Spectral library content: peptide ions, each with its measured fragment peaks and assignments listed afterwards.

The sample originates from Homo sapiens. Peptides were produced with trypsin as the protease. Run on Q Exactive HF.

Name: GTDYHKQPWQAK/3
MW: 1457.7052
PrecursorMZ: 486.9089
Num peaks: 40
110.072 19 imm H
113.071 22
120.081 100
129.102 52 y1-H2O
130.086 8 y1-NH3
131.081 57 a2
141.066 17 b2-H2O
147.113 7 y1
159.077 23 b2
191.118 9
218.150 15 y2
224.104 9
252.098 8
256.093 7 b3-H2O
266.162 8
301.128 16
328.198 6 y3-H2O
345.188 8
409.186 26
412.196 15 int QPW
416.157 16 int DYH
416.225 26
429.221 7
480.223 45
511.783 7 y8++
532.284 14 y4
551.259 74
558.297 31
593.315 9 y9++
607.258 18
622.296 36
629.339 66 y5
650.828 7 y10++
671.297 8
672.306 15
689.310 23
740.372 19 y6-NH3
757.405 7 y6
836.377 7
885.499 15 y7
Match confidence: 99%